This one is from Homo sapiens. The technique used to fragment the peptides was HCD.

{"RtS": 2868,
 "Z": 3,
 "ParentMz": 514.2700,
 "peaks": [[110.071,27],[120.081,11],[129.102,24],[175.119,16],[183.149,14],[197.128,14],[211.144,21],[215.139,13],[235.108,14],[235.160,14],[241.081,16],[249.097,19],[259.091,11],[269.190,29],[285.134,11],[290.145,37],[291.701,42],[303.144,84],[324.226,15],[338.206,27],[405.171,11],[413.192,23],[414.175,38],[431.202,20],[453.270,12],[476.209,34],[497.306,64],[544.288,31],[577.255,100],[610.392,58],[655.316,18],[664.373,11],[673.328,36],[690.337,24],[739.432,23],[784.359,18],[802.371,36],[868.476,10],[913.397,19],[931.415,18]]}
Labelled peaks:
303.144  y2 +HF
431.202  y3 +Q
544.288  y4 +I
673.328  y5 +E
802.371  y6 +E
931.415  y7 +E
497.306  b5
610.392  b6 +L
739.432  b7 +E
868.476  b8 +E
285.134  y2-H2O
413.192  y3-H2O
414.175  y3-NH3
655.316  y5-H2O
784.359  y6-H2O
913.397  y7-H2O
183.149  internal-PL-CO
211.144  internal-PL
241.081  internal-EE-H2O
259.091  internal-EE
324.226  internal-PLL
453.270  internal-PLLE
110.071  immonium H
120.081  immonium F
Call: TGKPLLEEEIQHF
ID confidence: 99%
Modified residues: none; Molecular formula: C70H109N17O22; Calculated monoisotopic mass: 1539.7933 Da; Error: -3.3 ppm; Share of listed intensity explained: 60%; Protein: Bombesin receptor-activated protein C6orf89 (C6orf89, Q6UWU4); Protein's organism: Homo sapiens; Observed mass: 1539.788 Da